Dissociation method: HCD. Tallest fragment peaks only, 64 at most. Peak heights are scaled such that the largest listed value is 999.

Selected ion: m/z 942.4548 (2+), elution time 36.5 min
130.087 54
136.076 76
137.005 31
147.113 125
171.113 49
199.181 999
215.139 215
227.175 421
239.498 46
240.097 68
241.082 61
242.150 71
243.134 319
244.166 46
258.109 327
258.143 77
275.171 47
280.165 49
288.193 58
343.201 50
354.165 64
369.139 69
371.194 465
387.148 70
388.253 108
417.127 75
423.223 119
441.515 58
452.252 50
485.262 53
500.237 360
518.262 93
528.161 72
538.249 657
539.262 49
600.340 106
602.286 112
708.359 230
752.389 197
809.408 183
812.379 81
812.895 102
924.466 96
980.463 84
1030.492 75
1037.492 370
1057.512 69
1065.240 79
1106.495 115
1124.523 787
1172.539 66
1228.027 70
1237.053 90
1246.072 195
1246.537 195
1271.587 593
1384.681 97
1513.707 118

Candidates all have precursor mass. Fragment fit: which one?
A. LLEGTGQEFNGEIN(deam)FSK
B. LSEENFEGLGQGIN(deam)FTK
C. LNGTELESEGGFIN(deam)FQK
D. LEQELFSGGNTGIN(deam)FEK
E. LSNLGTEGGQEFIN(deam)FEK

D, peptide LEQELFSGGNTGIN(deam)FEK.

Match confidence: very high
Peak identities: y1 (147.113), y3 (423.223), y4 (538.249), y6 (708.359), y7 (809.408), y9 (980.463), y10 (1037.492), y11 (1124.523), y12 (1271.587), y13 (1384.681), y14 (1513.707), b2 (243.134), b3 (371.194), b4 (500.237), y1-17 (130.087), y2-18 (258.143), y11-18 (1106.495), y15-18(2+) (812.379), b3-17 (354.165), b10-18 (1057.512), a2 (215.139), a3 (343.201), internal GI (171.113), internal EQ-18 (240.097), internal EQ (258.109), internal EQE-18 (369.139), internal EQE (387.148), internal QELF (518.262)